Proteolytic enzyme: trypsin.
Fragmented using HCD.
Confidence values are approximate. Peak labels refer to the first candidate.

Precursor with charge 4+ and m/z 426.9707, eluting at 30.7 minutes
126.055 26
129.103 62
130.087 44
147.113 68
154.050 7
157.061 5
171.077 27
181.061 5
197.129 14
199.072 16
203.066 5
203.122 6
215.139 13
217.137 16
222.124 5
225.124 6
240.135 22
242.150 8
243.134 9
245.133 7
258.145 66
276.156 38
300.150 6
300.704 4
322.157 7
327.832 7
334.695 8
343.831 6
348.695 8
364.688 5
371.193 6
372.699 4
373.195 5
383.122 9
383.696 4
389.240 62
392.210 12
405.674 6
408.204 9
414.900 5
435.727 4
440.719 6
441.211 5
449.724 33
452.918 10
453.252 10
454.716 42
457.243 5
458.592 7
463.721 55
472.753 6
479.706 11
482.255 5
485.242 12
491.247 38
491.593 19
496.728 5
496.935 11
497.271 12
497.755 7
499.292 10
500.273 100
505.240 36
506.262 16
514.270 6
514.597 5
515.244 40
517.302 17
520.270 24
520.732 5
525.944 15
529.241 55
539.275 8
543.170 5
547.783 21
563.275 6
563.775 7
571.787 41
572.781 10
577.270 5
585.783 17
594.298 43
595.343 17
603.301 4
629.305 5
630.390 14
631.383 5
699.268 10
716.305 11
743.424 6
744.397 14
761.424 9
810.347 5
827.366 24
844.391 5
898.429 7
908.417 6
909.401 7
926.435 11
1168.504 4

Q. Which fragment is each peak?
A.
| m/z | ion |
|---|---|
| 129.10 | y1-H2O |
| 130.09 | y1-NH3 |
| 147.11 | y1 |
| 199.07 | b2-H2O |
| 203.07 | int SD |
| 215.14 | int LE-CO |
| 217.14 | int ML-CO |
| 225.12 | int LE-H2O |
| 242.15 | int LQ |
| 243.13 | int LE |
| 245.13 | int ML |
| 258.15 | y2-H2O |
| 276.16 | y2 |
| 371.19 | int QLE |
| 372.70 | y6-NH3++ |
| 389.24 | y3 |
| 458.59 | y11+++ |
| 463.72 | b8-H2O++ |
| 496.94 | y12+++ |
| 497.27 | y12+++ iso1 |
| 499.29 | y4-H2O |
| 500.27 | y4-NH3 |
| 517.30 | y4 |
| 525.94 | y13+++ |
| 529.24 | b9-H2O++ |
| 543.17 | b5-H2O |
| 585.78 | b10-H2O++ |
| 630.39 | y5 |
| 699.27 | b6-H2O |
| 744.40 | y6-NH3 |
| 761.42 | y6 |
| 827.37 | b7-H2O |
| 926.44 | b8-H2O |

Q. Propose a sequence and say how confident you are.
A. {"ESDNDRKVMLQLEK": "99%"}